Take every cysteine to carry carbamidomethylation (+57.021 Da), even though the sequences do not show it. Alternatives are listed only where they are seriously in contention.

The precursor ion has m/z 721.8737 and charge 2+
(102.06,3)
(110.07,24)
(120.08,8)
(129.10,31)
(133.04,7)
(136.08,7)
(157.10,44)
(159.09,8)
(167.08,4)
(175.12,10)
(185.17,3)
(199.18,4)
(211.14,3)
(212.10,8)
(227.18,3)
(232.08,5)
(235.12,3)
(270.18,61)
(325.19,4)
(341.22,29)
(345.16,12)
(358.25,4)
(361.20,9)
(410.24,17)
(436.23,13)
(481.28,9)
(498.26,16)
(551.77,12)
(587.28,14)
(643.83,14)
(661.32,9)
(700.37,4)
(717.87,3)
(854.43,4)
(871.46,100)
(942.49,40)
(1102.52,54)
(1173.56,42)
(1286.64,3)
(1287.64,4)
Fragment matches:
| m/z | ion |
|---|---|
| 871.46 | y6 |
| 270.18 | b2 |
| 1102.52 | y8 |
| 157.10 | b1 |
| 1173.56 | y9 |
| 942.49 | y7 |
| 129.10 | a1 |
| 341.22 | b3 |
| 110.07 | immonium H |
| 498.26 | y3 |
| 587.28 | y9^2 |
| 643.83 | y10^2 |
| 436.23 | y6^2 |
| 551.77 | y8^2 |
| 345.16 | internal LAC |
| 175.12 | y1 |
| 661.32 | y4 |
| 361.20 | y2 |
| 159.09 | immonium W |
| 136.08 | immonium Y |
| 133.04 | immonium C(cam) |
| 232.08 | internal AC |
| 1287.64 | y10 isotope |
| 854.43 | y6-NH3 |
| 211.14 | internal PL |
| 1286.64 | y10 |
Possible peptides: {"(+43.01)-ILACAPLYHWR": 0.99}
Mods: carbamylation on the N-terminus
Calculated mass: 1441.7289 Da

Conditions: This one is from Homo sapiens. Experimental condition: strain: U2OS; material: cells; method: Q Exactive HF; fraction: F6. Digestion protease: trypsin. Frag. method: HCD.